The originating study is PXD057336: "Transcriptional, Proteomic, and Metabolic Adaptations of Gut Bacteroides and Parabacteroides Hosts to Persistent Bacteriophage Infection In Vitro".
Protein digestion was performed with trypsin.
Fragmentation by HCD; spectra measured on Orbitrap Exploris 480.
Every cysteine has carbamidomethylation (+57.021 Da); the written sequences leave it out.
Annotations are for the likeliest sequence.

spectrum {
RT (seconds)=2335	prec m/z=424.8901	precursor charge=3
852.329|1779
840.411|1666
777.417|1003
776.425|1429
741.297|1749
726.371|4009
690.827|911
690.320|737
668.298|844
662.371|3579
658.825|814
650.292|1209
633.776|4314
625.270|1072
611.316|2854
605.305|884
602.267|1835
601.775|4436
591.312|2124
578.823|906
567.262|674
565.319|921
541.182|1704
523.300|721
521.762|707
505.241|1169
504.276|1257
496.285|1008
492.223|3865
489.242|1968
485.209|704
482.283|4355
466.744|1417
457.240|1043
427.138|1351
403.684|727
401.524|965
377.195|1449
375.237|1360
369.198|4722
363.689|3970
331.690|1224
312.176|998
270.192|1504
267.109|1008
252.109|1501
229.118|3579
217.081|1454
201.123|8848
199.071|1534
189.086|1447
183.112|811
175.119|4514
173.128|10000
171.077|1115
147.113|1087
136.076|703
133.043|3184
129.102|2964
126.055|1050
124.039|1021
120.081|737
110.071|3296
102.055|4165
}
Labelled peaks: y1 +R = 175.119, y3 +TV = 375.237, y4 +E = 504.276, y5 +S = 591.312, b2 +RL = 270.192, b4 +PE = 496.285, b5 +D = 611.316, immonium E = 102.055
Sequence: RLPEDASETVR
Certainty: high, 90%
Mods: none | Chemical formula: C52H89N17O20 | Calculated monoisotopic mass: 1271.6470 Da | Mass error: +1.2 ppm | Bond coverage: 7 of 10 | Precursor neutral mass: 1271.648 Da | Order not fixed by the main ion series: R1-L2, P3-E4, T9-V10
Probable second peptide in the scan: VESLCEHNPM[Oxidation]LGHR/4 at m/z 424.45, with b2 = 229.118, y2 = 312.176, y3 = 369.198, y4 = 482.283, y6 = 726.371, y7 = 840.411